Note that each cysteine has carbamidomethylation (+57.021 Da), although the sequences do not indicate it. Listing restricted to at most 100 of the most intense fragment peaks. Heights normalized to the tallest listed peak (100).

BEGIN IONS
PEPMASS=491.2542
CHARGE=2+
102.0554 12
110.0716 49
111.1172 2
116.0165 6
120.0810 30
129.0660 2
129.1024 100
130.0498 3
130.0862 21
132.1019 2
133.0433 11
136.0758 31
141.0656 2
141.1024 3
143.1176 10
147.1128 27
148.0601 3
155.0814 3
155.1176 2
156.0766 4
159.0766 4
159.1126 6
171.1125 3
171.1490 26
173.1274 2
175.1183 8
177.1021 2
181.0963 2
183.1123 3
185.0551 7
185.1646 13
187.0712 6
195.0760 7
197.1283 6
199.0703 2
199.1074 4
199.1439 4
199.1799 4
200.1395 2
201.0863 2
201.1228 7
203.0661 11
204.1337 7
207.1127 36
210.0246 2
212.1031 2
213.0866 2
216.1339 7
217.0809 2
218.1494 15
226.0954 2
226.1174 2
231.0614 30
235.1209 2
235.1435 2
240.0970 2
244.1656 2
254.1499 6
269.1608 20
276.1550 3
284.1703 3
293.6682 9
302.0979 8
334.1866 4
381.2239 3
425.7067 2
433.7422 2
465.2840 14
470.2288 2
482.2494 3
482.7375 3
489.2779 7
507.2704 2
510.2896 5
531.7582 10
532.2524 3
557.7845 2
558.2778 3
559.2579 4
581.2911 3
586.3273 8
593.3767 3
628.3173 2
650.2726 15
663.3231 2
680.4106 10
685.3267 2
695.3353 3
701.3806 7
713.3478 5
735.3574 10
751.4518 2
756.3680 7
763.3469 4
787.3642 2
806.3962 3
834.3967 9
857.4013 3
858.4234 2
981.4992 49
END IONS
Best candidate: DDASKPVHL
Probability: 0.99
Intensity explained: 26%
Backbone bonds with an ion: 7 of 8
Source protein: Large ribosomal subunit protein uL3 (Rpl3, P27659)
Specificity: one end was not made by the enzyme
Stretches of unproven order: P6-V7
Ion assignments: 132.1019 (y1), 269.1608 (y2), 465.2840 (y4), 593.3767 (y5), 680.4106 (y6), 751.4518 (y7), 433.7422 (y8^2), 231.0614 (b2), 302.0979 (b3), 713.3478 (b7), 425.7067 (b8^2), 695.3353 (b7-18), 203.0661 (a2), 482.2494 (precursor-18^2), 482.7375 (precursor-17^2), 981.4992 (precursor), 110.0716 (imm(H))

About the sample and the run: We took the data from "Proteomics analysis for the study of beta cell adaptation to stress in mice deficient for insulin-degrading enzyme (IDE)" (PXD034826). Source species: Mus musculus. Recorded for this sample: strain: NOD; material: pancreatic islets. The protease here was trypsin. Instrument | timsTOF. Processing: isotope clusters collapsed and converted to charge 1; other peaks left as measured.